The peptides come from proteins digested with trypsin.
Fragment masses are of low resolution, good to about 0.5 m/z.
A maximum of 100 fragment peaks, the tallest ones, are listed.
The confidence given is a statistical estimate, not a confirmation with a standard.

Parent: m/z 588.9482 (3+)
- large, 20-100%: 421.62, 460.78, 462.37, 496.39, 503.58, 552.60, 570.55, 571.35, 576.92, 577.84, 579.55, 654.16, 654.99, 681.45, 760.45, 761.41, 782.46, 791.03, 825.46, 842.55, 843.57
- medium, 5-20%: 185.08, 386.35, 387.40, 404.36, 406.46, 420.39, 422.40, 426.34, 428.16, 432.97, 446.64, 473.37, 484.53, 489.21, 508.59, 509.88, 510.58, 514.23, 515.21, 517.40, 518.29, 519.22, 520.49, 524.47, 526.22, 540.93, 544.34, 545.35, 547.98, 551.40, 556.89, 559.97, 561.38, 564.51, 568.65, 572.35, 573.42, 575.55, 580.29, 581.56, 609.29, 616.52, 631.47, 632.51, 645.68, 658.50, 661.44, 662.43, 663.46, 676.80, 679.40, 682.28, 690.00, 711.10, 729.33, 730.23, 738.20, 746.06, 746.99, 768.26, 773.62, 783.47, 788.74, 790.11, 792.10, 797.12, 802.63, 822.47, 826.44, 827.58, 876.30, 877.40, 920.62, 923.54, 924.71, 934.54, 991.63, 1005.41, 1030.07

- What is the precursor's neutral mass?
  A neutral mass of 1763.823 Da follows from (m/z − 1.00728) × 3.

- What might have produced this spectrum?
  {"AIDEDANLYENLEQK": "99%"}

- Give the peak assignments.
  y3 (404.36) | y4 (517.40) | y5 (631.47) | y6 (760.45) | y7 (923.54) | y7²⁺ (462.37) | y13²⁺ (791.03) | b2 (185.08) | b5 (544.34) | b7 (729.33) | b8 (842.55) | b9 (1005.41) | b9²⁺ (503.58) | b12²⁺ (681.45) | b13²⁺ (746.06) | y6 iso1 (761.41) | b8 iso1 (843.57)